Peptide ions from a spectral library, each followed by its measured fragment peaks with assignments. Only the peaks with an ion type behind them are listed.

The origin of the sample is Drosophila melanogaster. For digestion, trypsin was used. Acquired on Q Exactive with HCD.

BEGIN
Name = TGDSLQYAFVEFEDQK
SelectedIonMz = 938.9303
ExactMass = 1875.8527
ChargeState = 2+
                mass    RelativeIntensity           assignment
==============================================================
             101.071                   36                imm Q
             120.081                   50                imm F
             129.102                   41               y1-H2O
             130.087                   15               y1-NH3
             136.076                   77                imm Y
             147.113                   20                   y1
             159.076                   40                   b2
             173.128                  100       internal-SL-CO
             201.123                   53          internal-SL
             203.066                   16          internal-DS
             229.118                   24          internal-VE
             242.150                   18          internal-LQ
             244.093                   17          internal-DQ
             257.161                   19               y2-H2O
             258.144                   49               y2-NH3
             260.087                   14         internal-GDS
             274.103                   66                   b3
             275.171                   53                   y2
             277.118                   20          internal-EF
             329.182                   16         internal-SLQ
             343.125                   47               b4-H2O
             361.135                   50                   b4
             376.189                   17         internal-FVE
             390.198                   44                   y3
             392.145                   14         internal-FED
             446.225                   31                   a5
             456.208                   36               b5-H2O
             474.220                   26                   b5
             501.230                   21               y4-H2O
             519.241                   34                   y4
             584.266                   18               b6-H2O
             602.280                   13                   b6
             666.309                   61                   y5
             777.339                   13               y6-H2O
             795.351                   54                   y6
             894.420                   38                   y7
            1041.490                   41                   y8
            1112.525                   60                   y9
            1275.590                   50                  y10
            1386.626                   18              y11-NH3
            1403.642                   15                  y11
END
Confidence: 0.99

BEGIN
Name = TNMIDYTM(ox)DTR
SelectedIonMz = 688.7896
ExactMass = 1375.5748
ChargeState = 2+
                mass    RelativeIntensity           assignment
==============================================================
             104.053                   10                imm M
             136.076                   22                imm Y
             175.119                   19                   y1
             198.087                    7               b2-H2O
             199.071                    9               b2-NH3
             216.098                  100                   b2
             276.167                   41                   y2
             330.111                    9               b3-NH3
             347.138                   22                   b3
             639.278                    8                   y5
             738.340                   20             y6-CH4SO
             802.337                   12                   y6
             853.366                   40             y7-CH4SO
             917.367                   28                   y7
             966.451                   21             y8-CH4SO
            1030.451                   12                   y8
            1097.498                   13             y9-CH4SO
            1161.496                    9                   y9
END
Confidence: 0.90